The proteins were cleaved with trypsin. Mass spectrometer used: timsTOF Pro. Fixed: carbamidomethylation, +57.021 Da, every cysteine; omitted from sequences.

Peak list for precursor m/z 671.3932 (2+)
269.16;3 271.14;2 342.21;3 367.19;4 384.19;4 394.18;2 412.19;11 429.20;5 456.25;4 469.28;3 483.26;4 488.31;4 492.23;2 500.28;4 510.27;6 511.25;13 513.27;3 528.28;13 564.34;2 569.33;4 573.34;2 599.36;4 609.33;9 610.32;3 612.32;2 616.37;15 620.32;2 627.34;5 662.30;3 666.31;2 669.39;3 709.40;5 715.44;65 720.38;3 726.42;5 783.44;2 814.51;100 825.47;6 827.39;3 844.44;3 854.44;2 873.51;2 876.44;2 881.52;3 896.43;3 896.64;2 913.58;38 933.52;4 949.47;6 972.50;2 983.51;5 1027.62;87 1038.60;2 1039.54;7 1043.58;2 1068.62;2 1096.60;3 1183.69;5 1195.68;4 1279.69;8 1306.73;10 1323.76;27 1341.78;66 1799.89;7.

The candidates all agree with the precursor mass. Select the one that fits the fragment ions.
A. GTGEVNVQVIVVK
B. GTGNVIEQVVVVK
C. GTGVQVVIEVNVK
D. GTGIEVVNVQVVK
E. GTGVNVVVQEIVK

E
Compare the matched b and y ions: 3 for A, 5 for B, 4 for C, 3 for D and 14 for E.

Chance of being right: 99%
Interpreted peaks: 488.31: y4; 616.37: y5; 715.44: y6; 814.51: y7; 913.58: y8; 1027.62: y9; 1183.69: y11; 429.20: b5; 528.28: b6; 627.34: b7; 726.42: b8; 983.51: b10; 1096.60: b11; 1195.68: b12; 412.19: b5-NH3; 510.27: b6-H2O; 511.25: b6-NH3; 609.33: b7-H2O; 610.32: b7-NH3; 709.40: b8-NH3; 500.28: a6; 599.36: a7; 1341.78: precursor; 271.14: internal-GVN